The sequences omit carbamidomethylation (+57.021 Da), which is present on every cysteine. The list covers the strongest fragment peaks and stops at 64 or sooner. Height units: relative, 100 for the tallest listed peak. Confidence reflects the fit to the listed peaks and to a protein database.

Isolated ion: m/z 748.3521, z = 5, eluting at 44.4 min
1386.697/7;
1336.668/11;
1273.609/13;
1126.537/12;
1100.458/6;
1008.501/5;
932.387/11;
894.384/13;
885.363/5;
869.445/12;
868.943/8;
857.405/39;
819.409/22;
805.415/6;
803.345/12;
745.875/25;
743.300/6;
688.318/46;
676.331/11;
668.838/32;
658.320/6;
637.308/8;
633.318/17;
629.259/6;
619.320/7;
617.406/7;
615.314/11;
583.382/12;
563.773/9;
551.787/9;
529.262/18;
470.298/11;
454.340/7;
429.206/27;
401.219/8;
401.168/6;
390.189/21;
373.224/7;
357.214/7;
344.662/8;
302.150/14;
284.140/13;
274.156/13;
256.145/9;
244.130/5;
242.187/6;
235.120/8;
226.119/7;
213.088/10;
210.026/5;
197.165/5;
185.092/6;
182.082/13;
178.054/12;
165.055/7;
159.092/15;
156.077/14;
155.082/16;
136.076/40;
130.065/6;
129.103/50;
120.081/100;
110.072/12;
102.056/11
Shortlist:
  KFRQEVADAGYAPGFVVDPWTEDNIEDPSNPHH	90%
Calculated mass: 3736.7183 Da; Neutral mass: 3736.724 Da
Marked peaks:
1386.697/7 <unknown>;
1336.668/11 <b12>;
1273.609/13 <unknown>;
1126.537/12 <unknown>;
1100.458/6 <unknown>;
1008.501/5 <unknown>;
932.387/11 <y8>;
894.384/13 <y15 2+>;
885.363/5 <unknown>;
869.445/12 <b16 2+ M+1>;
868.943/8 <b16 2+>;
857.405/39 <unknown>;
819.409/22 <b15 2+>;
805.415/6 <unknown>;
803.345/12 <y7>;
745.875/25 <b14 2+>;
743.300/6 <internal PWTEDN>;
688.318/46 <y6>;
676.331/11 <unknown>;
668.838/32 <b12 2+>;
658.320/6 <unknown>;
637.308/8 <unknown>;
633.318/17 <b11 2+>;
629.259/6 <y11-NH3 2+>;
619.320/7 <unknown>;
617.406/7 <unknown>;
615.314/11 <internal PGFVVD>;
583.382/12 <unknown>;
563.773/9 <unknown>;
551.787/9 <b10 2+>;
529.262/18 <unknown>;
470.298/11 <unknown>;
454.340/7 <unknown>;
429.206/27 <unknown>;
401.219/8 <internal PGFV>;
401.168/6 <unknown>;
390.189/21 <y3>;
373.224/7 <unknown>;
357.214/7 <unknown>;
344.662/8 <y6 2+>;
302.150/14 <internal PGF>;
284.140/13 <internal PW>;
274.156/13 <unknown>;
256.145/9 <internal PW-CO>;
244.130/5 <unknown>;
242.187/6 <unknown>;
235.120/8 <internal PH>;
226.119/7 <internal APG>;
213.088/10 <internal DP>;
210.026/5 <unknown>;
197.165/5 <unknown>;
185.092/6 <internal PS>;
182.082/13 <unknown>;
178.054/12 <unknown>;
165.055/7 <unknown>;
159.092/15 <immonium W>;
156.077/14 <y1>;
155.082/16 <internal PG>;
136.076/40 <immonium Y>;
130.065/6 <unknown>;
129.103/50 <unknown>;
120.081/100 <immonium F>;
110.072/12 <immonium H>;
102.056/11 <immonium E>

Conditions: The material is from Macrostomum lignano. Recorded for this sample: strain: DV1; material: tail tissue; extract: deglycosylated. Protease for the digest: Lys-N. The measurements used Q Exactive as the mass spectrometer and HCD for fragmentation.